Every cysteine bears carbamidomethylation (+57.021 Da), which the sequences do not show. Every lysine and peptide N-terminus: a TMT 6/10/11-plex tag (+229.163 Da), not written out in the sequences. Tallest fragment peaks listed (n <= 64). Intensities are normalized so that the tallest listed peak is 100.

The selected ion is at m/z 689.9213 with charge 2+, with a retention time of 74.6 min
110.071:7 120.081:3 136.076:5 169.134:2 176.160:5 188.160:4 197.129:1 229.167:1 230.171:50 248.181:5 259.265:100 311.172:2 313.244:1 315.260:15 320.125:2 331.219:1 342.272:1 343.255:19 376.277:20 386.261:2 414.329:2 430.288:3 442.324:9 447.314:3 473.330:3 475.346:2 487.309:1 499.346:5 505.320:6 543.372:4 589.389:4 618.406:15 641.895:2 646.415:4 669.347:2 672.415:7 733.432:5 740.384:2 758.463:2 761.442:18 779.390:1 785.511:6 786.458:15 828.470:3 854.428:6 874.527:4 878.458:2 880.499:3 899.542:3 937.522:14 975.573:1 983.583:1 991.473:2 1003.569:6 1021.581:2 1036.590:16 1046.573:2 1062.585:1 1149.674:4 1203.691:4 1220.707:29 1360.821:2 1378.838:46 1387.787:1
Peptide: IVGFDLEK
Confidence in the match: 0.99
Mods: only the fixed ones
Monoisotopic mass: 1377.8273 Da
Taxon: Bacillus subtilis
Neutral mass: 1377.828 Da
Residues the ladder does not order: none
Fragment ions: 120.081 is Imm-F; 230.171 is tag ion; 315.260 is a1; 320.125 is GFD internal; 343.255 is b1; 376.277 is y1; 414.329 is a2; 442.324 is b2; 487.309 is y2-H2O; 499.346 is b3; 505.320 is y2; 618.406 is y3; 646.415 is b4; 733.432 is y4; 761.442 is b5; 874.527 is b6; 880.499 is y5; 937.522 is y6; 975.573 is a7; 1003.569 is b7; 1036.590 is y7; 1378.838 is parent

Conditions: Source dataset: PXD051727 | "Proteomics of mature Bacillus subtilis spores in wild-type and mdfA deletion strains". Sample species: Bacillus subtilis PY79. Conditions of this sample: strain: PY79; material: mature spores; extract: high pH reversed-phase peptide fraction; fraction: 5. enzyme=trypsin. MS used: Orbitrap Fusion.